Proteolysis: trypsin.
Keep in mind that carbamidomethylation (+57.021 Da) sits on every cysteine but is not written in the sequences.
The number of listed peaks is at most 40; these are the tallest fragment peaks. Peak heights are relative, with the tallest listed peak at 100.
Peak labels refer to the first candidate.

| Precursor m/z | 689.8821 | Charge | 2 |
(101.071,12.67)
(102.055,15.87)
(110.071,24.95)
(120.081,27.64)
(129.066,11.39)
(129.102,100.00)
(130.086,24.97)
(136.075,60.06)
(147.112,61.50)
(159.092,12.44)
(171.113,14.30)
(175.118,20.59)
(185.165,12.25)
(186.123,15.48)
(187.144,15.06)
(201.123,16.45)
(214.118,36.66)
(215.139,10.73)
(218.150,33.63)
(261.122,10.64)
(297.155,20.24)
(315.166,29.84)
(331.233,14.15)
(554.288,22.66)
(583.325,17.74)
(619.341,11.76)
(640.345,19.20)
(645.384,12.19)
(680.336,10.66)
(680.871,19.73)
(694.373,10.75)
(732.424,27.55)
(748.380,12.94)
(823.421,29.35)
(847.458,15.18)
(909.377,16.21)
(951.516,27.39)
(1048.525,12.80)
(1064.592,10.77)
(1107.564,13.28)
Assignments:
y1-H2O+: 129.102
y1+: 147.112
Y immonium: 136.075
b2+: 214.118
y2+: 218.150
b3+: 315.166
y7+: 823.421
y8+: 951.516
y1-NH3+: 130.086
b3-H2O+: 297.155
parent-H2O++: 680.871
y11++: 640.345
y10++: 583.325
y2-NH3+: 201.123
E immonium: 102.055
a2+: 186.123
internal TL-CO: 187.144
y3+: 331.233
b9+: 1048.525
y9+: 1064.592
y6+: 694.373
internal TL: 215.139
What it could be:
* VNTLKEAYELAK	high, 99%
PTMs: none; Cleavages seen: 9 of 11; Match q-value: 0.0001; Observed mass: 1377.750 Da; Order not fixed by the main ion series: A7-E9